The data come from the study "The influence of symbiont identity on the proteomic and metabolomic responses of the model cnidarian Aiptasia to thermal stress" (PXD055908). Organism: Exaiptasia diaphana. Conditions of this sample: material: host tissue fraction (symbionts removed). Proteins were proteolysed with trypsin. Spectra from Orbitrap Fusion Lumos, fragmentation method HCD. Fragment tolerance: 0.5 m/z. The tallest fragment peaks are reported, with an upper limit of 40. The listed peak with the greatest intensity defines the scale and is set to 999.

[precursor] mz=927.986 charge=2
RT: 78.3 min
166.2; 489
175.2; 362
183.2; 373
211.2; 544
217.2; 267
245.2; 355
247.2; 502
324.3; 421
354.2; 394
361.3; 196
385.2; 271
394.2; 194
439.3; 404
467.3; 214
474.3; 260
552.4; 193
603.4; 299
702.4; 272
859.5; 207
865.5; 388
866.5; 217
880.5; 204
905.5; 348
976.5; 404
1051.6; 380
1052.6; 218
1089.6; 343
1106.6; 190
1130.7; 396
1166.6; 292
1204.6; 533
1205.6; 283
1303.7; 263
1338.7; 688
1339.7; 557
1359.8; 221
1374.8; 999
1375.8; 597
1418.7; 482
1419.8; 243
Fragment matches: 175.2 [y1], 859.5 [y7], 1130.7 [y10], 1374.8 [y12], 247.2 [b2], 394.2 [b3], 865.5 [b8-H2O], 866.5 [b8-H2O 13C], 1375.8 [y12 13C]
Likeliest peptide: VM[+15.9949]FSPFGTIEELTVLR
Certainty: high, 90%
Other candidates: none
Molecular formula: C85H135N19O25S | Explained intensity: 27% | Backbone bonds with an ion: 6 of 15 | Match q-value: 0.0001 | Observed mass: 1853.957 Da | Residues whose order the peaks leave open: V1-M2, P5-F6, G7-I9, E10-L15